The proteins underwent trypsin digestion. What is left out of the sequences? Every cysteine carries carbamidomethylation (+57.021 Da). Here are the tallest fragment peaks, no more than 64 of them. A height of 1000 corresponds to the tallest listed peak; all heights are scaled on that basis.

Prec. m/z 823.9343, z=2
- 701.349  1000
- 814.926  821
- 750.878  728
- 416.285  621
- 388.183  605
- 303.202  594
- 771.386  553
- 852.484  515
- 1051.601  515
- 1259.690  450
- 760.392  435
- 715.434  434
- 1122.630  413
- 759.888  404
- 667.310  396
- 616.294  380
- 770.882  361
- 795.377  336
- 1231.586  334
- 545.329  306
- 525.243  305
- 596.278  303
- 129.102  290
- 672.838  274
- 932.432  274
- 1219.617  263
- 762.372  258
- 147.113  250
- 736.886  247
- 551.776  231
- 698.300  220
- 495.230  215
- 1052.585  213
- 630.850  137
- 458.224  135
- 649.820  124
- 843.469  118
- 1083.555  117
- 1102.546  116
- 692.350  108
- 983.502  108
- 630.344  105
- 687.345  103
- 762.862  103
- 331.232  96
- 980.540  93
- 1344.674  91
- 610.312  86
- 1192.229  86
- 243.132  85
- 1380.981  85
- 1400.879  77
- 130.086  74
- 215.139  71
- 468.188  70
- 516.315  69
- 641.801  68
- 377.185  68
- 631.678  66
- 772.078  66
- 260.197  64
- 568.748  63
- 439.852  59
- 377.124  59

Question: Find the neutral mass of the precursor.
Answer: First m/z − 1.00728, then × 2: 1645.854 Da.

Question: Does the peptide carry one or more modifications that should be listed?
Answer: No modifications to list.

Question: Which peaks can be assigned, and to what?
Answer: 701.35 is b_14 2+ | 814.93 is prec-H2O 2+ | 750.88 is b_15 2+ | 416.29 is y_4 | 388.18 is b_4 | 303.20 is y_3 | 852.48 is y_8 | 1051.60 is y_10 | 1259.69 is y_12 | 760.39 is y_15 2+ M+1 | 715.43 is y_7 | 1122.63 is y_11 | 759.89 is y_15 2+ | 667.31 is b_7 | 616.29 is b_12 2+ | 795.38 is b_8 | 1231.59 is b_12 | 545.33 is y_5 | 525.24 is b_5 | 596.28 is b_6 | 129.10 is y_1-H2O | 672.84 is b_13 2+ | 932.43 is b_9 | 147.11 is y_1 | 551.78 is b_11 2+ | 495.23 is b_10 2+ | 630.85 is y_12 2+ M+1 | 1102.55 is b_11 | 692.35 is b_14-H2O 2+ | 630.34 is y_12 2+ | 980.54 is y_9 | 1344.67 is b_13 | 243.13 is internal IE | 130.09 is y_1-NH3 | 215.14 is internal IE-CO

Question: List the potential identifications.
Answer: {"KGSDHAAQHGIELGVK": "99%"}

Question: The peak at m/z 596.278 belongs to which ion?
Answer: That peak, m/z 596.278, is b_6: the first 6 residues (KGSDHA), charge 1+.

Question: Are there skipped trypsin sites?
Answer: 1 altogether: after K1.

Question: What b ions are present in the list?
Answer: b4, b5, b6, b7, b8, b9, b10, b11, b12, b13, b14 and b15.